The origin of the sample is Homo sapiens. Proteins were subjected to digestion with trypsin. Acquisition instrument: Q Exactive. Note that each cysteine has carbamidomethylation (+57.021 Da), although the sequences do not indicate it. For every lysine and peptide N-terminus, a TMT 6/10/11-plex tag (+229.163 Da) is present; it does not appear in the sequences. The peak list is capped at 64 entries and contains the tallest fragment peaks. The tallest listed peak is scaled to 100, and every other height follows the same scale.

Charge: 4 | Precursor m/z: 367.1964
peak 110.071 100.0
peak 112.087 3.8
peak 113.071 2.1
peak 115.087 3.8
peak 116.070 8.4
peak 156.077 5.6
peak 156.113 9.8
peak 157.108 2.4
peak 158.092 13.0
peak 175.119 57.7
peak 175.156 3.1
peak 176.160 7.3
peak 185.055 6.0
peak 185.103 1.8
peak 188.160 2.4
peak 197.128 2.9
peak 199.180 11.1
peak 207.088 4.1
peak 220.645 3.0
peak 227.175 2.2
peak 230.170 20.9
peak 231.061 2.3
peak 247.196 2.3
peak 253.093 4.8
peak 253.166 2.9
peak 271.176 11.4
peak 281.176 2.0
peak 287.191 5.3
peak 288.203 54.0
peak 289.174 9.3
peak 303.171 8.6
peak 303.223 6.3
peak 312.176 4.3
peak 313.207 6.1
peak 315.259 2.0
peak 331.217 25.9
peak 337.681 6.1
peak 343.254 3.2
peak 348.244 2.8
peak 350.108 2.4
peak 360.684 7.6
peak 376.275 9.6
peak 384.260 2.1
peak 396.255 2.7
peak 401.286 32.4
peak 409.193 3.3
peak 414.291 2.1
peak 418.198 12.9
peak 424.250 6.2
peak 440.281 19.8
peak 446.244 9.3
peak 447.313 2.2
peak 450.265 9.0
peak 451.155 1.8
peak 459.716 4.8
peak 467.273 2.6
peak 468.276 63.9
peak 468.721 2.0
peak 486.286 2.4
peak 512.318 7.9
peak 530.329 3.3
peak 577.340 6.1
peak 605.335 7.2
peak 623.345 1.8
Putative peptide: THHN(+0.98)DTELIR (prob. 0.98)
PTMs: deamidation on N4
Molecular formula: C59[13C]4H101N18[15N]O21
Calculated monoisotopic mass: 1464.7524 Da
Explained intensity: 77%
Bonds covered: 9 of 9
Protein: GMP synthase [glutamine-hydrolyzing] (GMPS, P49915)
Precursor neutral mass: 1464.756 Da
Order taken from the database: none
Fragment ions: imm H 110.071, b2 468.276, y1 175.119, y2 288.203, y3 401.286, b1 331.217, whole tag 230.170, a2 440.281, y1-NH3 158.092, b5 2+ 418.198, y2-NH3 271.176, internal LI-CO 199.180, b2-H2O 450.265, b3 2+ 303.171, y4-H2O 512.318, b4 2+ 360.684, b3 605.335, a1 303.223, a3 577.340, b6-H2O 2+ 459.716, internal HN(+0.98) 253.093, imm R-NH3 112.087, b5-H2O 2+ 409.193, y4 530.329, y1-H2O 157.108, internal N(+0.98)D 231.061, internal LI 227.175, y3-NH3 384.260, b6 2+ 468.721